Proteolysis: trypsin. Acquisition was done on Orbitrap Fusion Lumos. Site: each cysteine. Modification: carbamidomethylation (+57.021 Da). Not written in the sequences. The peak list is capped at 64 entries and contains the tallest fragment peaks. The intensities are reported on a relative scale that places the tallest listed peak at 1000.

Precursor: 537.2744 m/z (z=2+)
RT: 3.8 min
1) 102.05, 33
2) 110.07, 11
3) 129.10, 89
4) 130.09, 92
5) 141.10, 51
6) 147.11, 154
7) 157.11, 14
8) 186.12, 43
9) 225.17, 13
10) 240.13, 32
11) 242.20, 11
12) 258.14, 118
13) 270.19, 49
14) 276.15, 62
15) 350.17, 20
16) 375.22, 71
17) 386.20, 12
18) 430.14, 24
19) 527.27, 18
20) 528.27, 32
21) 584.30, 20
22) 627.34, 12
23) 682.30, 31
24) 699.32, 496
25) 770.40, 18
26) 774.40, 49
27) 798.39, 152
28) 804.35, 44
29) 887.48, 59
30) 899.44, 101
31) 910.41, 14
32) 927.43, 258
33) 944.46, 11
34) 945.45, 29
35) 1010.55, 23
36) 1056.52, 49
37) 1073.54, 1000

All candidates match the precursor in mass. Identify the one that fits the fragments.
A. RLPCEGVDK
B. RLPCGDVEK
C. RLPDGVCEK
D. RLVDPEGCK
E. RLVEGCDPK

Final answer: B, RLPCGDVEK. Matched b and y fragment ions: 5 for A, 11 for B, 6 for C, 4 for D and 4 for E.

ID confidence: 99%
Identified fragments:
  147.11 y1 +K
  276.15 y2 +E
  375.22 y3 +V
  804.35 y7
  270.19 b2 +RL
  527.27 b4 +PC
  584.30 b5 +G
  699.32 b6 +D
  350.17 b6(2+)
  798.39 b7 +V
  927.43 b8 +E
  129.10 y1-H2O
  130.09 y1-NH3
  258.14 y2-H2O
  682.30 b6-NH3
  910.41 b8-NH3
  242.20 a2
  770.40 a7
  899.44 a8
  528.27 prec-H2O(2+)
  1073.54 prec
  430.14 int. PCGD
  102.05 Imm-E